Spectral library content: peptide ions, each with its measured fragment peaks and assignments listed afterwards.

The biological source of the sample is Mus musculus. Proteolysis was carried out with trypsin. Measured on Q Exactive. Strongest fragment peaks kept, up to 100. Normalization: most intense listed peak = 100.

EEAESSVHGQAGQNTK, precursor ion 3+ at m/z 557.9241
129.066; I=1 [int. AG]
129.102; I=4 [y1-H2O]
147.113; I=2 [y1]
155.081; I=1
167.081; I=1
173.092; I=2 [y3-NH3^2+]
175.118; I=1
195.075; I=4
201.086; I=5 [int. EA]
213.086; I=4
231.097; I=6 [a2]
241.081; I=7 [b2-H2O]
248.160; I=3 [y2]
257.125; I=1 [int. GQA]
259.092; I=3 [b2]
284.124; I=1
312.121; I=2 [b3-H2O]
323.145; I=1 [int. HGQ]
339.130; I=1
345.176; I=1 [y3-NH3]
357.140; I=1
362.204; I=4 [y3]
383.205; I=1
401.095; I=1
411.199; I=4 [int. SSVH]
426.698; I=1
461.729; I=2 [y9-H2O^2+]
462.224; I=6 [y9-NH3^2+]
470.734; I=42 [y9^2+]
473.236; I=2 [y4-NH3]
490.260; I=2 [y4]
494.238; I=2
508.767; I=3
520.271; I=4 [y10^2+]
522.237; I=2
527.242; I=2
540.235; I=2
544.318; I=3
546.275; I=2
547.284; I=13 [y5]
563.784; I=8 [y11^2+]
579.261; I=3
583.278; I=3
596.276; I=3
598.290; I=6 [y12-H2O^2+]
607.301; I=24 [y12^2+]
611.276; I=5
618.322; I=20 [y6]
653.813; I=5
654.840; I=1
659.126; I=3
662.818; I=19 [y13-H2O^2+]
671.821; I=4 [y13^2+]
693.305; I=4
707.337; I=16 [y14^2+]
729.342; I=5
741.354; I=3
746.380; I=6 [y7]
768.374; I=4
785.381; I=5
786.383; I=15
803.401; I=100 [y8]
923.436; I=6 [y9-NH3]
940.458; I=73 [y9]
Assignment confidence: 99%